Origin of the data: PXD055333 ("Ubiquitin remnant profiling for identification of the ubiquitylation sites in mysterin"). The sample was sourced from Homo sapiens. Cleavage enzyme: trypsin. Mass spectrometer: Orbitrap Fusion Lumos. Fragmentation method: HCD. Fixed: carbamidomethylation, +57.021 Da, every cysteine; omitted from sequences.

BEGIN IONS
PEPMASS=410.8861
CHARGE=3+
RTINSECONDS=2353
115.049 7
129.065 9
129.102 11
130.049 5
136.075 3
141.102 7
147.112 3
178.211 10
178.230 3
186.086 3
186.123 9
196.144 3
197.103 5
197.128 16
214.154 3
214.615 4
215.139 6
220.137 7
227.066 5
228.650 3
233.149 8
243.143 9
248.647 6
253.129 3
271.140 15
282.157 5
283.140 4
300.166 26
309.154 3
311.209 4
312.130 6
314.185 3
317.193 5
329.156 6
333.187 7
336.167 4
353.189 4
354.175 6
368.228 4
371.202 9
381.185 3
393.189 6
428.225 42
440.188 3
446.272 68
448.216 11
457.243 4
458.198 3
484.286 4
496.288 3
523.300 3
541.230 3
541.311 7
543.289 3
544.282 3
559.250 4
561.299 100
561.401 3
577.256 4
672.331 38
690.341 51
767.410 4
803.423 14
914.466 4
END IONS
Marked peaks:
m/z 129.102: y1-H2O
m/z 147.112: y1
m/z 186.086: int(AN)
m/z 214.615: b3^2+
m/z 314.185: b2
m/z 428.225: b3
m/z 523.300: b4-H2O
m/z 541.311: b4
m/z 543.289: y4-H2O
m/z 544.282: y4-NH3
m/z 561.299: y4
m/z 672.331: y5-H2O
m/z 690.341: y5
m/z 803.423: y6
ID: K(gg)ANLEREEK, 0.99
Modified residues: a diglycine remnant of ubiquitin on K1; Precursor error: +0.0 ppm; Matched intensity: 44%; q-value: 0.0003; Protein's organism: Homo sapiens; Observed mass: 1229.636 Da; Residues whose order the peaks leave open: K1-A2, R6-E8